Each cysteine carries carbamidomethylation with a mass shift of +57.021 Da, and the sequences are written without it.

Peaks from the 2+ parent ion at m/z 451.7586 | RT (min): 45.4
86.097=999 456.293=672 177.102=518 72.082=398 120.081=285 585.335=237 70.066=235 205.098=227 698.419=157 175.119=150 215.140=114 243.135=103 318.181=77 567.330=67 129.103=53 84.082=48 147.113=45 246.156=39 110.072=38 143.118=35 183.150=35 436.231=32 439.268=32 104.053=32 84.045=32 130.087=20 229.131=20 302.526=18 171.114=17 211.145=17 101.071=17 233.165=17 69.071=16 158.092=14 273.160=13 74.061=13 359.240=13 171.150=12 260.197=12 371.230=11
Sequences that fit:
* GFIEPIAR (99%)
Modified residues: none
Monoisotopic mass: 901.5022 Da
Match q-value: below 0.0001
Precursor neutral mass: 901.503 Da
Explained peaks: 175.119 -> y1 +R, 246.156 -> y2 +A, 359.240 -> y3 +I, 456.293 -> y4 +P, 585.335 -> y5 +E, 698.419 -> y6 +I, 205.098 -> b2 +GF, 318.181 -> b3 +I, 158.092 -> y1-NH3, 229.131 -> y2-NH3, 439.268 -> y4-NH3, 567.330 -> y5-H2O, 177.102 -> a2, 183.150 -> internal PI-CO, 211.145 -> internal PI, 215.140 -> internal IE-CO, 243.135 -> internal IE, 70.066 -> immonium P, 84.045 -> immonium E-H2O, 86.097 -> immonium L/I, 120.081 -> immonium F

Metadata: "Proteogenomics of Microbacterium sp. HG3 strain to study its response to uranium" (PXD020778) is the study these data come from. The sample was prepared from Microbacterium sp. Sample conditions: strain: HG3. The peptides come from proteins digested with trypsin. Acquired on Q Exactive HF.